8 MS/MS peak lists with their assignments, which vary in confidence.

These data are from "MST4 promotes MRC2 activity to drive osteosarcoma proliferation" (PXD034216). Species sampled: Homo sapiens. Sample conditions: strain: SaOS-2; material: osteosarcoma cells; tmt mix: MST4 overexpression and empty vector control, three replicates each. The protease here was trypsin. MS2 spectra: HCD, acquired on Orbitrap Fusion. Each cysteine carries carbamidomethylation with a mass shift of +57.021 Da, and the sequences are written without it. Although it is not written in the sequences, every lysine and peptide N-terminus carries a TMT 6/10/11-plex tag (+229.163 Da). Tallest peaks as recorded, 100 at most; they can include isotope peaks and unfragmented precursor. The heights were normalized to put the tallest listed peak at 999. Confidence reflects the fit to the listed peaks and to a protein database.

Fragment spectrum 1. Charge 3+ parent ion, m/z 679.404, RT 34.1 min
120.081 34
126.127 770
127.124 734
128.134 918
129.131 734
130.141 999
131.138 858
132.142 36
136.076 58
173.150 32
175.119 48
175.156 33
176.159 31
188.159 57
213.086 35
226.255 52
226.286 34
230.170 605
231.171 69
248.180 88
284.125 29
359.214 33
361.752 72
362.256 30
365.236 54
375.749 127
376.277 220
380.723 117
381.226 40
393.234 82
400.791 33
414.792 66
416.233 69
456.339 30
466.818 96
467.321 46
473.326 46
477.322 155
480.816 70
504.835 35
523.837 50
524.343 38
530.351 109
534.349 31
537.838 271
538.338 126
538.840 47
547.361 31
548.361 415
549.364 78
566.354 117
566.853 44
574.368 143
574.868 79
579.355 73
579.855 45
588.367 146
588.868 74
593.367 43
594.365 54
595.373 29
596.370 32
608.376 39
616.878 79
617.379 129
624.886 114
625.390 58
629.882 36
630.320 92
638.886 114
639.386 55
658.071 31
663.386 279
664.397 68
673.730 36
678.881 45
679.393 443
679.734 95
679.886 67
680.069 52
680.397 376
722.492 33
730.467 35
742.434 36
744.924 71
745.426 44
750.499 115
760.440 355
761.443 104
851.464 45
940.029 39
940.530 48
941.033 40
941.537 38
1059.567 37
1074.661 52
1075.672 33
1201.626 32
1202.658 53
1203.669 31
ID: YKPLNTTPN[+0.9840]ATK
Probability correct: 0.99
Other possibilities: none close
Protein: Serine/threonine-protein phosphatase 1 regulatory subunit 10 (PPP1R10, Q96QC0); Neutral mass: 2035.190 Da
Ion assignments: y(1) at 376.277, y(2) at 477.322, y(3) at 548.361, y(4) at 663.386, y(5) at 760.440, y(5)^2 at 380.723, b(1) at 393.234, b(2) at 750.499, b(2)^2 at 375.749, b(4)^2 at 480.816, b(5) at 1074.661, b(5)^2 at 537.838, b(6)^2 at 588.367, b(7)^2 at 638.886, b(9)^2 at 744.924, y(3)-H2O at 530.351, y(5)-H2O at 742.434, y(8)-NH3 at 1059.567, b(6)-H2O^2 at 579.355, b(7)-H2O^2 at 629.882, a(1) at 365.236, a(2) at 722.492, parent-NH3^3 at 673.730, int. PN[+0.9840] at 213.086, int. PN[+0.9840]A at 284.125, imm Y at 136.076, intact tag at 230.170, reporter at 126.127, reporter at 127.124, reporter at 128.134, reporter at 129.131, reporter at 130.141, reporter at 131.138, reporter iso1 at 132.142, intact tag iso1 at 231.171, y(5)^2 iso1 at 381.226, b(5)^2 iso1 at 538.338, b(5)^2 iso2 at 538.840, y(3) iso1 at 549.364, b(6)-H2O^2 iso1 at 579.855, b(6)^2 iso1 at 588.868, b(7)^2 iso1 at 639.386, b(9)^2 iso1 at 745.426, y(5) iso1 at 761.443, b(5) iso1 at 1075.672

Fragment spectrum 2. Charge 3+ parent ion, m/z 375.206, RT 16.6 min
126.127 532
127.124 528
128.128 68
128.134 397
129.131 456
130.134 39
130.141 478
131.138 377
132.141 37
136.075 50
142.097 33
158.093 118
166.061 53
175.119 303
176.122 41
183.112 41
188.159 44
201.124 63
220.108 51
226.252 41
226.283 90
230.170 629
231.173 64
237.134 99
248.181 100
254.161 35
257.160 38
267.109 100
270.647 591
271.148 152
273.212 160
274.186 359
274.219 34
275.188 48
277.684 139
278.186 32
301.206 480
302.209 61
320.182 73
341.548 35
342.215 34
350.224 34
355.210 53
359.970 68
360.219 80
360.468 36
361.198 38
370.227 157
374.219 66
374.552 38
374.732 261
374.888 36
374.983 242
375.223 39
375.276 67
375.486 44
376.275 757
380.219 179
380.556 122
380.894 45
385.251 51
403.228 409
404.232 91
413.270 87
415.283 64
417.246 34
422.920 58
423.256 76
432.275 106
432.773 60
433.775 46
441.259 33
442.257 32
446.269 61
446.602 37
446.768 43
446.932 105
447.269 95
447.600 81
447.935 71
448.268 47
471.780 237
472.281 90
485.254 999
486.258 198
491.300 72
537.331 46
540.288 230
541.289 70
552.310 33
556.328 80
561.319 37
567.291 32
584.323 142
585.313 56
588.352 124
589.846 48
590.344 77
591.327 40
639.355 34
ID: AS[-18.0106]DVHEVR
Probability correct: 0.75
Other possibilities: ASD[-18.0106]VHEVR (prob. 0.10)
Protein: Pyruvate kinase PKM (PKM, P14618); Neutral mass: 1122.596 Da
Ion assignments, taking the likeliest candidate: y(1) at 175.119, y(2) at 274.186, y(3) at 403.228, y(4) at 540.288, y(4)^2 at 270.647, y(5) at 639.355, y(5)^2 at 320.182, b(1) at 301.206, b(2) at 370.227, b(3) at 485.254, b(4) at 584.323, b(5)^2 at 361.198, y(1)-NH3 at 158.093, y(2)-NH3 at 257.160, a(1) at 273.212, a(4) at 556.328, int. VH at 237.134, int. HE at 267.109, intact tag at 230.170, reporter at 126.127, reporter at 127.124, reporter at 128.128, reporter at 128.134, reporter at 129.131, reporter at 130.134, reporter at 130.141, reporter at 131.138, reporter iso1 at 132.141, y(1) iso1 at 176.122, intact tag iso1 at 231.173, y(4)^2 iso1 at 271.148, y(2) iso1 at 275.188, b(1) iso1 at 302.209, y(3) iso1 at 404.232, b(3) iso1 at 486.258, y(4) iso1 at 541.289

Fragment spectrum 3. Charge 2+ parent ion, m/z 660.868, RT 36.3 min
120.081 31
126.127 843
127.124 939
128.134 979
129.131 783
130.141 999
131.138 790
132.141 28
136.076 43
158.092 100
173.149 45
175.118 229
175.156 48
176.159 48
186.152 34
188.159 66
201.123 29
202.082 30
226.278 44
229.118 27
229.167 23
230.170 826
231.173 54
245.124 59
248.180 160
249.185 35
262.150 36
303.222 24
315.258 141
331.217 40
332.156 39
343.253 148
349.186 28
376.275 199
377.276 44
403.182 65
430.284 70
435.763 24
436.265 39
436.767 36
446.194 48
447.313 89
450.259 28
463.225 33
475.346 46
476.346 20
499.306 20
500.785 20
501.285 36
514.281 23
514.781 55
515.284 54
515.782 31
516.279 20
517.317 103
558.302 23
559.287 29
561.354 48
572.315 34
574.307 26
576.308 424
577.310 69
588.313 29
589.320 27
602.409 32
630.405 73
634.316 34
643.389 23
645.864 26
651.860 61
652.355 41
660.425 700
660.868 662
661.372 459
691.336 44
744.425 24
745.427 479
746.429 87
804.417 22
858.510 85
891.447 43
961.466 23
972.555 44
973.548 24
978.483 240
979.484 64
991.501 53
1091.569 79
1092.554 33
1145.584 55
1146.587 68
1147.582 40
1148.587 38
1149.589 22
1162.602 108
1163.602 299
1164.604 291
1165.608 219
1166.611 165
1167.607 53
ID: ISSIDINSSR
Probability correct: 0.99
Other possibilities: none close
Protein: N-terminal Xaa-Pro-Lys N-methyltransferase 1 (NTMT1, Q9BV86); Neutral mass: 1319.721 Da
Ion assignments: y(1) at 175.118, y(2) at 262.150, y(3) at 349.186, y(4) at 463.225, y(5) at 576.308, y(6) at 691.336, y(7) at 804.417, y(8) at 891.447, y(9) at 978.483, b(1) at 343.253, b(2) at 430.284, b(3) at 517.317, b(4) at 630.405, b(5) at 745.427, b(6) at 858.510, b(7) at 972.555, y(1)-NH3 at 158.092, y(2)-NH3 at 245.124, y(3)-NH3 at 332.156, y(4)-NH3 at 446.194, y(5)-H2O at 558.302, y(5)-NH3 at 559.287, b(3)-H2O at 499.306, a(1) at 315.258, a(4) at 602.409, parent-H2O^2 at 651.860, parent^2 at 660.868, int. SI at 201.123, int. NS at 202.082, int. ID at 229.118, int. SSID at 403.182, intact tag at 230.170, reporter at 126.127, reporter at 127.124, reporter at 128.134, reporter at 129.131, reporter at 130.141, reporter at 131.138, reporter iso1 at 132.141, intact tag iso1 at 231.173, y(5) iso1 at 577.310, parent^2 iso1 at 661.372, b(5) iso1 at 746.429, y(9) iso1 at 979.484

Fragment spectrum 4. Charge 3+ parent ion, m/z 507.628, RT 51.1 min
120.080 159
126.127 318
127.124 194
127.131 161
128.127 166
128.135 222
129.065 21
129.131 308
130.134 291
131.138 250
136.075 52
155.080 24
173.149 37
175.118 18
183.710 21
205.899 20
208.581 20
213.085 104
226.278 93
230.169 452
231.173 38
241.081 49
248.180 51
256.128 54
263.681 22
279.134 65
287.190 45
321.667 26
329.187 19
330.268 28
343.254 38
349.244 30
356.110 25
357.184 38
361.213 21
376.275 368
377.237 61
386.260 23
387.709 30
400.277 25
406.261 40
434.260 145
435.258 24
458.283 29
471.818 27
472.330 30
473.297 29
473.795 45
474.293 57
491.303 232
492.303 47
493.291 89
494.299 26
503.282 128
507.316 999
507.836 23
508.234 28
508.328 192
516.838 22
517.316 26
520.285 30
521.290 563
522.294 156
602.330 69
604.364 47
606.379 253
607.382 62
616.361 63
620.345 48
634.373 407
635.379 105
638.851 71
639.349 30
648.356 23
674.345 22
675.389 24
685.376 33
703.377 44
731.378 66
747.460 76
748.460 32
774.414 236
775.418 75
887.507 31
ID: GFSLLAT[-18.0106]EDK
Probability correct: 0.85
Other possibilities: GFSLLATE[-18.0106]DK (prob. 0.05)
Protein: Poly [ADP-ribose] polymerase 1 (PARP1, P09874); Neutral mass: 1519.862 Da
Ion assignments, taking the likeliest candidate: y(1) at 376.275, y(2) at 491.303, y(3) at 620.345, y(4) at 703.377, y(5) at 774.414, y(5)^2 at 387.709, y(6) at 887.507, b(1) at 287.190, b(2) at 434.260, b(3) at 521.290, b(4) at 634.373, b(5) at 747.460, y(2)-H2O at 473.297, y(3)-H2O at 602.330, y(4)-H2O at 685.376, b(3)-H2O at 503.282, b(4)-H2O at 616.361, a(2) at 406.261, a(3) at 493.291, a(4) at 606.379, int. AT[-18.0106] at 155.080, int. T[-18.0106]E at 213.085, imm F at 120.080, intact tag at 230.169, reporter at 126.127, reporter at 127.124, reporter at 127.131, reporter at 128.127, reporter at 128.135, reporter at 129.131, reporter at 130.134, reporter at 131.138, intact tag iso1 at 231.173, y(2) iso1 at 492.303, a(3) iso1 at 494.299, b(3) iso1 at 522.294, a(4) iso1 at 607.382, b(4) iso1 at 635.379, b(5) iso1 at 748.460, y(5) iso1 at 775.418

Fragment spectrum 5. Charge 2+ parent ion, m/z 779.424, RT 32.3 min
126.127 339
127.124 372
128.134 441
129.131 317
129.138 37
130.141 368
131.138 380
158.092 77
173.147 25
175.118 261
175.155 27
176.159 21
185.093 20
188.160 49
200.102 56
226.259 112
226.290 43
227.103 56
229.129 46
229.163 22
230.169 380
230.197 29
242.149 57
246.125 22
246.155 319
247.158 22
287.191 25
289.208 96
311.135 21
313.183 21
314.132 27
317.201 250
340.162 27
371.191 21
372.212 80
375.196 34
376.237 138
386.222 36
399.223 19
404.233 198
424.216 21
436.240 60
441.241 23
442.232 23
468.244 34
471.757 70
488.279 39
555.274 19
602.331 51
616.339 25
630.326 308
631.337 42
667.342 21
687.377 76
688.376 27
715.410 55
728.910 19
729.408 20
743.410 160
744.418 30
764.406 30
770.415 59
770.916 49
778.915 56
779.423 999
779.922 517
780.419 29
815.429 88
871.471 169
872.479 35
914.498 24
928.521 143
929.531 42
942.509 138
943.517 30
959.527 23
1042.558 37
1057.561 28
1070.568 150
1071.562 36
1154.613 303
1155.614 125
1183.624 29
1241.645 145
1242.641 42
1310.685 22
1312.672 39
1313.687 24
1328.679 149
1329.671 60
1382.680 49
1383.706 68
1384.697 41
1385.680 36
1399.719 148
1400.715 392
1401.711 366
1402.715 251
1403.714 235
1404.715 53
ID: SSPELQAQIEAR
Probability correct: 0.99
Other possibilities: none close
Protein: Phosphoribosylformylglycinamidine synthase (PFAS, O15067); Neutral mass: 1556.833 Da
Ion assignments: y(1) at 175.118, y(2) at 246.155, y(3) at 375.196, y(4) at 488.279, y(5) at 616.339, y(6) at 687.377, y(7) at 815.429, y(8) at 928.521, y(9) at 1057.561, y(10) at 1154.613, y(11) at 1241.645, b(1) at 317.201, b(2) at 404.233, b(4) at 630.326, b(5) at 743.410, b(6) at 871.471, b(7) at 942.509, b(8) at 1070.568, y(1)-NH3 at 158.092, y(2)-NH3 at 229.129, b(2)-H2O at 386.222, a(1) at 289.208, a(2) at 376.237, a(4) at 602.331, parent-H2O^2 at 770.415, parent^2 at 779.423, int. SP at 185.093, int. QA at 200.102, int. PE at 227.103, int. LQ at 242.149, int. LQA at 313.183, int. SPE at 314.132, int. ELQ at 371.191, int. LQAQ at 441.241, int. ELQA at 442.232, int. PELQ at 468.244, int. PELQAQ at 667.342, intact tag at 230.169, reporter at 126.127, reporter at 127.124, reporter at 128.134, reporter at 129.131, reporter at 129.138, reporter at 130.141, reporter at 131.138, y(2) iso1 at 247.158, y(6) iso1 at 688.376, b(5) iso1 at 744.418, parent-H2O^2 iso1 at 770.916, parent^2 iso1 at 779.922, parent^2 iso2 at 780.419, b(6) iso1 at 872.479, y(8) iso1 at 929.531, b(7) iso1 at 943.517, b(8) iso1 at 1071.562, y(10) iso1 at 1155.614, y(11) iso1 at 1242.641

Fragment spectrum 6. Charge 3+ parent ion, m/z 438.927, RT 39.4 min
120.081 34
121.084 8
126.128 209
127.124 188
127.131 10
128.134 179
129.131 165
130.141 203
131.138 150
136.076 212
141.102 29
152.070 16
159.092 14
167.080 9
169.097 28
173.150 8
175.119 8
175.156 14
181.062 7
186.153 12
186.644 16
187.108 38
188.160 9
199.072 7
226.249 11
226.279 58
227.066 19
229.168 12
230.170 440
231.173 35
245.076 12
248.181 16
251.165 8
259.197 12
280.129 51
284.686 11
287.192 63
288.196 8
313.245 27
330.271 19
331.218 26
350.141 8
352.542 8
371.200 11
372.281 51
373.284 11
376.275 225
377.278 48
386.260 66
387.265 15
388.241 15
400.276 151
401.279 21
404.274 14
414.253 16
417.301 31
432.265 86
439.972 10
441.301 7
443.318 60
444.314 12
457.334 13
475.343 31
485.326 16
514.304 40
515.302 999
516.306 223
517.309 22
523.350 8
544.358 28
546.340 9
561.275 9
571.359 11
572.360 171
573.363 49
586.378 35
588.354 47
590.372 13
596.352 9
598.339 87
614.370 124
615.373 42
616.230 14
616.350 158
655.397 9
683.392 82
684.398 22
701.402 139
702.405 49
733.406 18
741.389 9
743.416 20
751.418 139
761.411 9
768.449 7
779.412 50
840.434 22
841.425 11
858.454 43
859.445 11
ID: unknown
Neutral mass: 1313.759 Da

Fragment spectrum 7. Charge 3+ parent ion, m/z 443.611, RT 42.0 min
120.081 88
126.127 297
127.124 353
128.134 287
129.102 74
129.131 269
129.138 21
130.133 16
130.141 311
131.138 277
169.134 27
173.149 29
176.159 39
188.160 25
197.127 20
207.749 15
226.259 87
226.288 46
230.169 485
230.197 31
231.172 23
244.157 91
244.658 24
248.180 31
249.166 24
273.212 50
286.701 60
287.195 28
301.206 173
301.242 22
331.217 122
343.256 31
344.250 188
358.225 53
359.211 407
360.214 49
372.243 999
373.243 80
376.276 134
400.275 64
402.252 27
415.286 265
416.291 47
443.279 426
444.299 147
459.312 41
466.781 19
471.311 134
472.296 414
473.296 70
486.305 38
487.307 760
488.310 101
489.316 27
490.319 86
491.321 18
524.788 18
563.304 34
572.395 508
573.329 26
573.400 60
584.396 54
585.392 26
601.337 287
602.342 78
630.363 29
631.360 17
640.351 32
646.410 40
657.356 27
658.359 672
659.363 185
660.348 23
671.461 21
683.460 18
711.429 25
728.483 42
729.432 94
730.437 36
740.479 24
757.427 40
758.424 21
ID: ELEGVIT[-18.0106]K
Probability correct: 0.90
Other possibilities: none close
Protein: General vesicular transport factor p115 (USO1, O60763); Neutral mass: 1327.811 Da
Ion assignments: y(1) at 376.276, y(2) at 459.312, y(3) at 572.395, y(3)^2 at 286.701, y(4) at 671.461, y(5) at 728.483, b(1) at 359.211, b(2) at 472.296, b(3) at 601.337, b(4) at 658.359, b(5) at 757.427, b(4)-H2O at 640.351, a(1) at 331.217, a(4) at 630.363, a(5) at 729.432, intact tag at 230.169, reporter at 126.127, reporter at 127.124, reporter at 128.134, reporter at 129.131, reporter at 129.138, reporter at 130.133, reporter at 130.141, reporter at 131.138, intact tag iso1 at 231.172, b(1) iso1 at 360.214, b(2) iso1 at 473.296, y(3) iso1 at 573.400, b(3) iso1 at 602.342, b(4) iso1 at 659.363, a(5) iso1 at 730.437, b(5) iso1 at 758.424

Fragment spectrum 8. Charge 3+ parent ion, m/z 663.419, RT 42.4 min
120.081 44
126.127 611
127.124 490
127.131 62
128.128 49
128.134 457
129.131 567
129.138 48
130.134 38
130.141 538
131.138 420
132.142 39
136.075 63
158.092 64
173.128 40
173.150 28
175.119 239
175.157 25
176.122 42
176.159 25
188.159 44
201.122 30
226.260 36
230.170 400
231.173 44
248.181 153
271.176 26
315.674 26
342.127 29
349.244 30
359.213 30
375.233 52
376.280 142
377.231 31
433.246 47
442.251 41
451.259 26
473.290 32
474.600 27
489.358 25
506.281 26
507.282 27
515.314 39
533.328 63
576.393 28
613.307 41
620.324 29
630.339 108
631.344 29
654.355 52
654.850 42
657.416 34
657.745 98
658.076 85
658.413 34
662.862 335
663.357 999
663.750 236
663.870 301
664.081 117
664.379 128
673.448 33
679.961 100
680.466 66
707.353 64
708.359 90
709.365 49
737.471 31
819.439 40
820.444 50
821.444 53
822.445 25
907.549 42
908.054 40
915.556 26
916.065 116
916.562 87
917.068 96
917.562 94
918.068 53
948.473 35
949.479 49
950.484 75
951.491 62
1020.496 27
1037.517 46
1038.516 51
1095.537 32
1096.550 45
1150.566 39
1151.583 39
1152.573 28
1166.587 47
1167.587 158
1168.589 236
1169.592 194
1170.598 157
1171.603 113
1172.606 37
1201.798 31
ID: no confident match
Neutral mass: 1987.235 Da